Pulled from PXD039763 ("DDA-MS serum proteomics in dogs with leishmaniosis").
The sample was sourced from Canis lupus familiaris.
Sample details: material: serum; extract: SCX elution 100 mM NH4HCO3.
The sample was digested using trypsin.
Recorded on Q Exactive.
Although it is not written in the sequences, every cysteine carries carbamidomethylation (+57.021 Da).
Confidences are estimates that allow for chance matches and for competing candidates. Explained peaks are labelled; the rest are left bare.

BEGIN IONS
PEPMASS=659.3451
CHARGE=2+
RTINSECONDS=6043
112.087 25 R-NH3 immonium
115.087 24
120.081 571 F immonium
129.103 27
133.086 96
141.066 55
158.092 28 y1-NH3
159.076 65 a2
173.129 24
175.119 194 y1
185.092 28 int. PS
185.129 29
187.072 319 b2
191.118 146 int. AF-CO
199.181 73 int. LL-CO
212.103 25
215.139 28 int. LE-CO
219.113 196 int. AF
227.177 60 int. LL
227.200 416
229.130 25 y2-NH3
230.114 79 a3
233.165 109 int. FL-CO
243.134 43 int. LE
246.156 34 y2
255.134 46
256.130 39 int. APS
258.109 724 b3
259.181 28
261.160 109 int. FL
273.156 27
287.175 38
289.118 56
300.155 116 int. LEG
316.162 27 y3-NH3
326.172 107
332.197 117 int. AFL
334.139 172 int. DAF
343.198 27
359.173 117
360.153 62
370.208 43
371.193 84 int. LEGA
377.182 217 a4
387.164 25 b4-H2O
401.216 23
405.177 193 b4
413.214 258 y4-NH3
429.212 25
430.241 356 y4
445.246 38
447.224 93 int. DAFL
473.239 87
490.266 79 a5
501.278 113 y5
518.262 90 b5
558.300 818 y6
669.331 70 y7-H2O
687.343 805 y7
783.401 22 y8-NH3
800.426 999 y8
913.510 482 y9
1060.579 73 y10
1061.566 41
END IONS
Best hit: ADAFLLEGAPSAR
Reliability: 0.99
Chemical formula: C58H92N16O19
Monoisotopic mass: 1316.6725 Da
Intensity explained: 85%
Backbone bonds with an ion: 10 of 12
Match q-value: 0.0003
Order not fixed by the main ion series: A1-D2, P10-S11